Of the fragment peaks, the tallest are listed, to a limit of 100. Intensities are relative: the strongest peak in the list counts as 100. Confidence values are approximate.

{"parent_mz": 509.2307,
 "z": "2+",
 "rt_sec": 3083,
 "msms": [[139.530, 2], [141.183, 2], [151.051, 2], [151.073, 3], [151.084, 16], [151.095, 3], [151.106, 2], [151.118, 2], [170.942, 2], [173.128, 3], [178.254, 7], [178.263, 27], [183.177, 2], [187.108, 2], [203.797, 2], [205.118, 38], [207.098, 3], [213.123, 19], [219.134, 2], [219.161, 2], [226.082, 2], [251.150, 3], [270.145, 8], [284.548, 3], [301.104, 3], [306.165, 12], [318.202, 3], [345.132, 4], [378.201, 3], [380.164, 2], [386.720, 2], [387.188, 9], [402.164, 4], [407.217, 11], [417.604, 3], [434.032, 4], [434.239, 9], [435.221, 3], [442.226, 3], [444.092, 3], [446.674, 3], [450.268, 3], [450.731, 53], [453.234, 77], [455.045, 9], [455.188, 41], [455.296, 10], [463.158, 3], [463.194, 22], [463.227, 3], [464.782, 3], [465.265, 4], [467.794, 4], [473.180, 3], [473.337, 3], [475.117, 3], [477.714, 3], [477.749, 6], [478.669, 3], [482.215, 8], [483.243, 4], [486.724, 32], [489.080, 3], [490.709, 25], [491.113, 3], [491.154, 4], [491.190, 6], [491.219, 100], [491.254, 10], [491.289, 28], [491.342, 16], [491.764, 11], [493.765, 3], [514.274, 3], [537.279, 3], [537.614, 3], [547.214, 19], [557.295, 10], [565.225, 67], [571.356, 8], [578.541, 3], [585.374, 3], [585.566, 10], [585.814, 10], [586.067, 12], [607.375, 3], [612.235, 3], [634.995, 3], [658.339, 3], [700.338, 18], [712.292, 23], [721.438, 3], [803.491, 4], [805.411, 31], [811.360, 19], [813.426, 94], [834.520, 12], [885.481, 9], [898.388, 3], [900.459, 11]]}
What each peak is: {"207.098": "y2", "306.165": "y3", "402.164": "b4", "435.221": "y4-H2O", "453.234": "y4", "547.214": "b5-H2O", "565.225": "b5", "712.292": "b6", "811.360": "b7", "898.388": "b8"}
Rank 1: GEQSYFVST 99%
Mods: none
Chemical formula: C45H64N10O17
Mass error: +1.7 ppm
Explained intensity: 20%
Backbone bonds with an ion: 5 of 8
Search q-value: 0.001
Protein match: Synemin (SYNM, O15061)
Precursor neutral mass: 1016.447 Da
Order not shown by the fragments: G1-S4

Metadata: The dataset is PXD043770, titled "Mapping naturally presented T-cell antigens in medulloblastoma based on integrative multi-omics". The biological source of the sample is Homo sapiens. Sample details: material: brain tumor tissue; clinical group: medulloblastoma; extract: HLA class I immunoprecipitation (W6/32). No protease was used to prepare these peptides. Fragmentation: CID; instrument: Orbitrap Fusion Lumos.